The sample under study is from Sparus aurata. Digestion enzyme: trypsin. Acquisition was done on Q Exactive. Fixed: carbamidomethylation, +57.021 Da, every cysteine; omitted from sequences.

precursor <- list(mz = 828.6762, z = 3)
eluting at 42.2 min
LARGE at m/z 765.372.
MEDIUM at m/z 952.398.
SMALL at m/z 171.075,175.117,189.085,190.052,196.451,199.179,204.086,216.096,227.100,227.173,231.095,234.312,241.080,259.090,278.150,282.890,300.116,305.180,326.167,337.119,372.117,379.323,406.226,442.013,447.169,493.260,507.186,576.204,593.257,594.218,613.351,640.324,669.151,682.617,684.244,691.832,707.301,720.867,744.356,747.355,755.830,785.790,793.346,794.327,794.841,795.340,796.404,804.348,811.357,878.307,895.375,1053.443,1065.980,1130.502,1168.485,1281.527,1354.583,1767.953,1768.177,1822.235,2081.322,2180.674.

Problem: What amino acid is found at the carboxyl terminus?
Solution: Lysine (K)

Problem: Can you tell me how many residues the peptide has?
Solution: 23 residues long.

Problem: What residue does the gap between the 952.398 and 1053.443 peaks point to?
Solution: Difference 101.045, in line with threonine (T) (residue mass 101.048).

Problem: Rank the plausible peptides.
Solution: STEEMEGNPEVNNTGTSNGEEMK (0.99)

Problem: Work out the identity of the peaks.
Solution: y2 (278.150), y5 (593.257), y6 (707.301), y7 (794.327), y8 (895.375), y9 (952.398), y10 (1053.443), y12 (1281.527), b2 (189.085), b4 (447.169), b8 (878.307), y15-H2O^2+ (794.841), y15-NH3^2+ (795.340), b2-H2O (171.075), b3-H2O (300.116), int(PEV) (326.167)

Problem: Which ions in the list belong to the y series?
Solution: y2, y5, y6, y7, y8, y9, y10 and y12.

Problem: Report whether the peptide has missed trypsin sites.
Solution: It has none.